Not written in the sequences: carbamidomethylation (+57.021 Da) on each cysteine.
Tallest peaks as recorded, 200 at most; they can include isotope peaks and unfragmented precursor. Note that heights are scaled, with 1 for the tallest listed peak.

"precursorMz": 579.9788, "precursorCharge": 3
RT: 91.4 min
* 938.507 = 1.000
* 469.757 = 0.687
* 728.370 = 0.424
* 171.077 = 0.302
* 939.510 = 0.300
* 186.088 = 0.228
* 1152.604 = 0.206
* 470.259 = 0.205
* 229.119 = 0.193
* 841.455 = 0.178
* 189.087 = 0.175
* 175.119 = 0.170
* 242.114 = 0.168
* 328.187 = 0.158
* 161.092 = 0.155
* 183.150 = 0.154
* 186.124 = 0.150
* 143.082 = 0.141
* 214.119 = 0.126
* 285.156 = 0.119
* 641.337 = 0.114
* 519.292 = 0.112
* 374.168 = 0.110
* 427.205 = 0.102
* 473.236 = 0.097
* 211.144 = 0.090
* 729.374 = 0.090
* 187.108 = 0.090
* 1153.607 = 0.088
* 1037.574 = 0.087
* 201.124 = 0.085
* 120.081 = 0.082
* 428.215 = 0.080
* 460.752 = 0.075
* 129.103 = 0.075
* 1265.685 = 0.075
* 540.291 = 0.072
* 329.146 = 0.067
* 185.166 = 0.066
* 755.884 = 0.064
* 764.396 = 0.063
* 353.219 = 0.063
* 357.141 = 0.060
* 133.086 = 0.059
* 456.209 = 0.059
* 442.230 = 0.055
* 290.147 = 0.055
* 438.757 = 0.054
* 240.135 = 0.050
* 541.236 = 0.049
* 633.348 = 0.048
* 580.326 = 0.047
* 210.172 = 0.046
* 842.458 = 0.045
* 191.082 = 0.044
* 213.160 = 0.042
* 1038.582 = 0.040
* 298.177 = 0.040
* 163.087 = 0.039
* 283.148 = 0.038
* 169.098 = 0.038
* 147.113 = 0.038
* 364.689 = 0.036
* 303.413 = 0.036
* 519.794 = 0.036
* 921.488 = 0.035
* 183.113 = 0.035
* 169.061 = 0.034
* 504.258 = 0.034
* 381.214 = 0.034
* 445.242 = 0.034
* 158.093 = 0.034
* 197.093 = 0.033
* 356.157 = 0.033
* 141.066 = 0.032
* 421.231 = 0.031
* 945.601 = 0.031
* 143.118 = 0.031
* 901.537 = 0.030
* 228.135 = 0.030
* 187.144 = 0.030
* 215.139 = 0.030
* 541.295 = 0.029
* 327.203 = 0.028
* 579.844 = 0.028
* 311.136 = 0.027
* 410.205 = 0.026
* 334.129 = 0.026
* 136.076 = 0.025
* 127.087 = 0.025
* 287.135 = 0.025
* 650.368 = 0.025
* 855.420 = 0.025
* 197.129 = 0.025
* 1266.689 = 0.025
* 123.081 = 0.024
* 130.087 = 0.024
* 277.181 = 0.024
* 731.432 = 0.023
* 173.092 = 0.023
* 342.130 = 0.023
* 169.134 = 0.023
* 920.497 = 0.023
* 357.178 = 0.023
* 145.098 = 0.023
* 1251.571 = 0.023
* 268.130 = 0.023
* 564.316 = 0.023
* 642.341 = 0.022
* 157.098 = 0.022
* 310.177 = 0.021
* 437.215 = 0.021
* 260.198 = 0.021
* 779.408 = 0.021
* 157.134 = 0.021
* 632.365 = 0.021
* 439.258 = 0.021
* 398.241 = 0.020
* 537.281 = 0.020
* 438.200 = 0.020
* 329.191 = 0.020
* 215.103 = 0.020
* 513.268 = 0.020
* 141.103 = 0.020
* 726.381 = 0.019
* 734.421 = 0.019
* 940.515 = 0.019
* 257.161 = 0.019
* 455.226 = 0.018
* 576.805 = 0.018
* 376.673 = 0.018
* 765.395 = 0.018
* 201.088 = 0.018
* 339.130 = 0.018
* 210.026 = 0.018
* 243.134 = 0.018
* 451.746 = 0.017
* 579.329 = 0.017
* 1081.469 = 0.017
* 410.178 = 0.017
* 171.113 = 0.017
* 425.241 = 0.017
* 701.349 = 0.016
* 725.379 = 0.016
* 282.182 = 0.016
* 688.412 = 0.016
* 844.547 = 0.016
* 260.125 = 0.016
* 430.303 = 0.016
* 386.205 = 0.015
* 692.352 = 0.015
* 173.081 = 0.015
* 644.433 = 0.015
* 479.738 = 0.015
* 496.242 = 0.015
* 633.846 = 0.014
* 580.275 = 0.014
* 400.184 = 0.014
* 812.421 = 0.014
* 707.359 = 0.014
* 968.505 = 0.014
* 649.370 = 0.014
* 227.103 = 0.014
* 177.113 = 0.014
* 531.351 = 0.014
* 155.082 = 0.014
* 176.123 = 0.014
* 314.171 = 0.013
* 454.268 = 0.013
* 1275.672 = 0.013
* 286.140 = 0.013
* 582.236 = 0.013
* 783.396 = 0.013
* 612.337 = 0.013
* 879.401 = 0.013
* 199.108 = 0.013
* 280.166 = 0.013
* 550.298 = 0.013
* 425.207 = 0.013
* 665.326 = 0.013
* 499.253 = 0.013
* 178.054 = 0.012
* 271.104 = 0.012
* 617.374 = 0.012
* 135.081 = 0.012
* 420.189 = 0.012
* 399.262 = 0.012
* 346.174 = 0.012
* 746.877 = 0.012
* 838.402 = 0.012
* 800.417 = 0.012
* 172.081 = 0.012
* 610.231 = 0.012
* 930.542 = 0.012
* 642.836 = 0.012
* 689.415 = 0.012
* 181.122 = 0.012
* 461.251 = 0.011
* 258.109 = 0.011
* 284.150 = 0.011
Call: STANVIDVPLSTLHDR 0.99
PTMs: none | Formula: C74H124N22O26 | Monoisotopic mass: 1736.9057 Da | Explained intensity: 72% | Cleavages seen: 14 of 15 | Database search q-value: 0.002 | Measured neutral mass: 1736.915 Da | Order not fixed by the main ion series: S1-T2
Peak annotations: y1 (175.119), y2 (290.147), y3 (427.205), y4 (540.291), y5 (641.337), y6 (728.370), y6^2+ (364.689), y7 (841.455), y7^2+ (421.231), y8 (938.507), y8^2+ (469.757), y9 (1037.574), y9^2+ (519.292), y10 (1152.604), y10^2+ (576.805), y11 (1265.685), y11^2+ (633.348), b2 (189.087), b3 (260.125), b4 (374.168), b5 (473.236), b7 (701.349), b8 (800.417), y1-NH3 (158.093), y3-NH3 (410.178), y8-H2O (920.497), y8-NH3 (921.488), y8-H2O^2+ (460.752), b2-H2O (171.077), b3-H2O (242.114), b4-H2O (356.157), b4-NH3 (357.141), b5-H2O (455.226), b5-NH3 (456.209), b8-NH3 (783.396), a2 (161.092), a4 (346.174), a5 (445.242), internal TA-CO (145.098), internal TA-H2O (155.082), internal VP-CO (169.134), internal TA (173.092), internal LS-H2O (183.113), internal PL-CO (183.150), internal VI-CO (185.166), internal AN (186.088), internal NV-CO (186.124), internal DV-CO (187.108), internal TL-CO (187.144), internal VP (197.129), internal LS (201.124), internal PL (211.144), internal VI (213.160), internal NV (214.119), internal DV (215.103), internal TL (215.139), internal ID (229.119), internal PLS-H2O (280.166), internal ANV (285.156), internal TAN (287.135), internal PLS (298.177), internal NVI (327.203), internal VID (328.187), internal TANV (386.205), internal ANVI (398.241), internal IDVP (425.241), internal NVID (442.230), internal PLSTLH (649.370), b2-H2O isotope (172.081), y1 isotope (176.123), internal VID isotope (329.191), y8-H2O^2+ isotope (461.251), y8^2+ isotope (470.259), y9^2+ isotope (519.794), y4 isotope (541.295), y11^2+ isotope (633.846), y5 isotope (642.341), y6 isotope (729.374), y7 isotope (842.458), y8 isotope (939.510), y8 2nd isotope (940.515), y9 isotope (1038.582), y10 isotope (1153.607), y11 isotope (1266.689)

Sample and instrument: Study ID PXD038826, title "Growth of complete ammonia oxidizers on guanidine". The origin of the sample is Candidatus Nitrospira inopinata. The protease used was trypsin. Measured on Q Exactive HF (HCD).